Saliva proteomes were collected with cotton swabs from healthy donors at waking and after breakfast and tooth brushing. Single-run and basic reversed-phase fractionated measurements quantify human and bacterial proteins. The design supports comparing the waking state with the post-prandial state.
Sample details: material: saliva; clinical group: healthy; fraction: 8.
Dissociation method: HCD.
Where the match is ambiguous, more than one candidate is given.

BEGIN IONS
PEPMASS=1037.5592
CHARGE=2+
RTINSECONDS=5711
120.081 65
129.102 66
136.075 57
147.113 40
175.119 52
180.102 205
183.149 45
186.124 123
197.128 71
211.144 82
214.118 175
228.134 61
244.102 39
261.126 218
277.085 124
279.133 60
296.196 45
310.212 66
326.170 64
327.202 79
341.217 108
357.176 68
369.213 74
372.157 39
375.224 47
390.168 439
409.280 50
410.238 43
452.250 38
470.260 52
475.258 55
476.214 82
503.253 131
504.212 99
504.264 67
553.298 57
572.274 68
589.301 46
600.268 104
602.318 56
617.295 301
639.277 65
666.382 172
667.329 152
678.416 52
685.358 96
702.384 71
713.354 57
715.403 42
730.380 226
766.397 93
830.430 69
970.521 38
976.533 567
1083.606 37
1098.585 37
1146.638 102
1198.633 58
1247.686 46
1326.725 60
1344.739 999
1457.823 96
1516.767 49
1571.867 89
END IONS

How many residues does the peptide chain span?
18 residues in total.

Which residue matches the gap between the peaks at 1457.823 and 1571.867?
The difference is 114.044, which corresponds to asparagine (N), residue mass 114.043.

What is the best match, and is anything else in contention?
IM(ox)ELNLPTGIPIVYELDK
Estimated confidence: very high
Alternative assignments: none in contention

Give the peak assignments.
1344.739 (y12), 976.533 (y8), 390.168 (b3), 617.295 (b5), 730.380 (b6), 261.126 (b2), 666.382 (b6-CH4SO), 667.329 (y5), 503.253 (b4), 277.085 (int. M(ox)E), 341.217 (int. LNL), 600.268 (b5-NH3), 1146.638 (y10), 504.212 (int. M(ox)ELN), 1457.823 (y13), 766.397 (y6), 1571.867 (y14), 211.144 (int. LP), 369.213 (int. LPTG), 197.128 (b2-CH4SO), 702.384 (a6), 357.176 (int. ELN), 504.264 (y4), 310.212 (int. PIV), 129.102 (y1-H2O), 326.170 (b3-CH4SO), 228.134 (int. LN), 1326.725 (y12-H2O), 553.298 (b5-CH4SO), 136.075 (imm(Y)), 713.354 (b6-NH3), 602.318 (int. PIVYE), 475.258 (a4), 470.260 (int. ELNL), 375.224 (y3), 1247.686 (y11), 589.301 (a5), 183.149 (int. LP-CO), 715.403 (int. PIVYEL), 147.113 (y1), 372.157 (b3-H2O), 1098.585 (b10)

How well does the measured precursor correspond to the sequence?
The theoretical value, m/z 1037.5607, yields a relative error of -1.4 ppm.